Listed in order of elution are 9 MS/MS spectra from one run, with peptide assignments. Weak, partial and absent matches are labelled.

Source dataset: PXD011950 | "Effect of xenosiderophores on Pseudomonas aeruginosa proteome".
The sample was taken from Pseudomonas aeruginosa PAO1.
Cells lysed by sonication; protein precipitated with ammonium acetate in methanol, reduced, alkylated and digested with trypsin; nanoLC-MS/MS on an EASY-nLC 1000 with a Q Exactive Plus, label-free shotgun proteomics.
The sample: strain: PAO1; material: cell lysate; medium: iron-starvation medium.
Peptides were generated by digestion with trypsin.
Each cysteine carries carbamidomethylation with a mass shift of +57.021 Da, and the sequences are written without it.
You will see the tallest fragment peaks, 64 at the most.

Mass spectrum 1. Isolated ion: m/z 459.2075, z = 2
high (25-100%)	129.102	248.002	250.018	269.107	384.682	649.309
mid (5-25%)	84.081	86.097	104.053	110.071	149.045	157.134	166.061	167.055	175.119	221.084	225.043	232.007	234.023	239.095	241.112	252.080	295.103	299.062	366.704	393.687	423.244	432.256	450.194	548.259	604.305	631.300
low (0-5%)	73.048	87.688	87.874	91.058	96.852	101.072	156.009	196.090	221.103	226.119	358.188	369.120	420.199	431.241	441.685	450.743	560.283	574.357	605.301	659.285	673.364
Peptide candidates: no reliable match

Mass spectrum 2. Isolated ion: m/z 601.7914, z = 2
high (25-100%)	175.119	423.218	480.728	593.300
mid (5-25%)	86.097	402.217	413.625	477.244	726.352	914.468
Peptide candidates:
1. IEDRPDNSTR [90%]
Peak identities: 86.097 immonium L/I | 175.119 y(1) | 423.218 y(7)^2 | 477.244 y(4) | 480.728 y(8)^2 | 593.300 b(5)-H2O | 726.352 b(6)

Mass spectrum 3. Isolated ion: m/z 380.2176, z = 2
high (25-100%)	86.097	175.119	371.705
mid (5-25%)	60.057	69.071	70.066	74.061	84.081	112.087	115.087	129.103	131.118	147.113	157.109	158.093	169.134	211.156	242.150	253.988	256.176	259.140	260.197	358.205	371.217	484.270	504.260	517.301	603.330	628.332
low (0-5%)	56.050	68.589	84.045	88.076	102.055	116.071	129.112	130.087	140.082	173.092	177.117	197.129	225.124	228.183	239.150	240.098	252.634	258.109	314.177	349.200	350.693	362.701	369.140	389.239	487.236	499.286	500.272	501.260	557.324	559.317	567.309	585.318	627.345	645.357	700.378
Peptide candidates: no peptide assigned

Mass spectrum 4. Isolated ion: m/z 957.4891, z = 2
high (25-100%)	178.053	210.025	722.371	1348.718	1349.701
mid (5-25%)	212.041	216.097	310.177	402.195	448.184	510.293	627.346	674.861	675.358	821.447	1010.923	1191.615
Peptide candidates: unknown

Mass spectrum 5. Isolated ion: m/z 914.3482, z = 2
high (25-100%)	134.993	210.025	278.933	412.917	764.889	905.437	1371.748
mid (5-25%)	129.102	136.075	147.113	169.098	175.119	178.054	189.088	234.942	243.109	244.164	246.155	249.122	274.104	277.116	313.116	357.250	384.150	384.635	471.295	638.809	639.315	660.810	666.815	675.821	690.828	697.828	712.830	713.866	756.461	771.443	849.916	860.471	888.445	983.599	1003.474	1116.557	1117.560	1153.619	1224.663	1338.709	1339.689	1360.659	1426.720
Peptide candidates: no reliable match

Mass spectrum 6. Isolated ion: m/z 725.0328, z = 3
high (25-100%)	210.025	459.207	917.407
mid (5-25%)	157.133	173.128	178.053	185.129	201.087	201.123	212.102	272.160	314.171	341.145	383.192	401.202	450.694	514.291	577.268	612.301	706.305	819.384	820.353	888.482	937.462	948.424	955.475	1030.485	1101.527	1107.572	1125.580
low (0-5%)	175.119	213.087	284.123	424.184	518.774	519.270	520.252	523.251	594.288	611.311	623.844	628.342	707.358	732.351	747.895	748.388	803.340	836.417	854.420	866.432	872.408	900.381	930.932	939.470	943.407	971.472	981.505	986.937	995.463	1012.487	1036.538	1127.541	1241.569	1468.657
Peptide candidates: no peptide assigned

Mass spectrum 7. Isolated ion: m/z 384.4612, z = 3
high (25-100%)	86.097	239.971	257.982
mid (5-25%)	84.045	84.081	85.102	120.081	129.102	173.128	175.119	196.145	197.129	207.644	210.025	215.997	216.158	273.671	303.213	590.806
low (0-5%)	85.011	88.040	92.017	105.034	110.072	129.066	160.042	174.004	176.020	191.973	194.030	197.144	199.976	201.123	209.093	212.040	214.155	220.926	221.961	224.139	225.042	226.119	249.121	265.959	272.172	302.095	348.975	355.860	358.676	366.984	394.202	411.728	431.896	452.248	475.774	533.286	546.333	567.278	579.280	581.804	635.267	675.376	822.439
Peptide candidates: not identified

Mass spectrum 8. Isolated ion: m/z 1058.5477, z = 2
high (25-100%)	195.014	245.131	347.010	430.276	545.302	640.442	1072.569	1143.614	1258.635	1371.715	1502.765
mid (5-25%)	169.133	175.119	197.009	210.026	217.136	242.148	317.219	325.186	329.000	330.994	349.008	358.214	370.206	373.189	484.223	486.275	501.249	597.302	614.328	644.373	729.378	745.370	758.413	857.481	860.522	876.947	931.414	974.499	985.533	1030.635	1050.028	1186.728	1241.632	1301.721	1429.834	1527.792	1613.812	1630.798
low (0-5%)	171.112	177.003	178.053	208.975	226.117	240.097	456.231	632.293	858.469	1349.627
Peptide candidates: no peptide assigned

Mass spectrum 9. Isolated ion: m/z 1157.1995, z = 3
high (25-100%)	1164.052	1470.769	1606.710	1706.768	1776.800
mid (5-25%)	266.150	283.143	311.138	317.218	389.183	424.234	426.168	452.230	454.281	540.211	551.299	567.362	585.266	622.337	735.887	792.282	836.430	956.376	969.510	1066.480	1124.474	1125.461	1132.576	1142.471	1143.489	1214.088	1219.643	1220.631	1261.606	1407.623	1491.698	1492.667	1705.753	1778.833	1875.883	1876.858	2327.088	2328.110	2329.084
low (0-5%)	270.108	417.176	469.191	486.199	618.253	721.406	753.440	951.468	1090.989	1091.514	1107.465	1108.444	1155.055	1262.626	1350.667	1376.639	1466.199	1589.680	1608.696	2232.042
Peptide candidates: unknown
Seems to contain ions of: YFDNPDGFSVPPAWVAVDDDEYSEWLHGLK, charge 3, m/z 1156.86; its peaks: 311.138 b(2) | 317.218 y(3) | 426.168 b(3) | 540.211 b(4) | 567.362 y(5) | 753.440 y(6) | 956.376 b(8) | 969.510 y(8) | 1132.576 y(9) | 1407.623 b(13) | 1606.710 y(13) | 1776.800 y(15) | 1875.883 y(16) | 2327.088 y(20)